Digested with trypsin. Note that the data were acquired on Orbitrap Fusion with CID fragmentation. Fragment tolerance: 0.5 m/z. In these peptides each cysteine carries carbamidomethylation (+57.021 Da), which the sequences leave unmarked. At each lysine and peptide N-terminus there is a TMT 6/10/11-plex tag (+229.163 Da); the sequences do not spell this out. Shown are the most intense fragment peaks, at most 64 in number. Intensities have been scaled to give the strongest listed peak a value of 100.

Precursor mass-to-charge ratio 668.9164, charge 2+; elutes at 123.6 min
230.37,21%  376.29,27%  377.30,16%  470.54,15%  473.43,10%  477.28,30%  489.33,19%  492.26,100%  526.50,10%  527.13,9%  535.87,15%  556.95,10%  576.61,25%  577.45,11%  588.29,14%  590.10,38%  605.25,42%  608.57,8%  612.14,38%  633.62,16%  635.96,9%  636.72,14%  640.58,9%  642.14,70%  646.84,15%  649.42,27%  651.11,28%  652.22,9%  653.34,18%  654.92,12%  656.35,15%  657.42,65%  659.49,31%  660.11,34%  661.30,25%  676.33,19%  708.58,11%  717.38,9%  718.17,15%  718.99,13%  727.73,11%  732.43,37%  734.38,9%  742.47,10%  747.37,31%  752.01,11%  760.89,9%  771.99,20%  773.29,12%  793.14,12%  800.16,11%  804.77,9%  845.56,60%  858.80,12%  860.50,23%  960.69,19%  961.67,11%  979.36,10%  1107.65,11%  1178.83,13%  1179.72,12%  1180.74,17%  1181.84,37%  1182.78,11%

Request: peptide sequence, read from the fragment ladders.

Precursor: m/z 668.9164; charge: 2+; neutral mass: 1335.818 Da.

y series, C-terminal end first, starting from the mass of water plus a proton (19.018):
y1 376.29: +357.27 = K(+229.16)
y2 477.28: +100.99 = T
y 732.43: +255.15 = a gap (could be R + V, in either order)
y 845.56: +113.13 = L/I
y 960.69: +115.13 = D
End of the y ladder to MH+: 376.14 = F with the terminal +229.16

For the b series, read from the N-terminus and start from a proton (1.007):
b2 492.26: +491.25 = a gap (could be D + F, or D + M(+15.99), or M + M, or V + Y, after taking off the terminal +229.16, in either order)
b3 605.25: +112.99 = L/I
b4 676.33: +71.08 = A
b5 747.37: +71.04 = A
b6 860.50: +113.13 = L/I
(MH+ - H2O) less the final b ion: 458.31 = a gap (could be K(+229.16) + T, in either order)

Spectrum assigned to FDLAALTK (calc. 1335.817 Da). The steps do not tell L from I, so the letters chosen there are not shown by the ladders.

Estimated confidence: 99%
Identified fragments: 492.26 b2; 845.56 y6; 605.25 b3; 732.43 y5; 660.11 prec-H2O++; 747.37 b5; 477.28 y2; 376.29 y1; 860.50 b6; 676.33 b4; 960.69 y7; 961.67 y7 iso1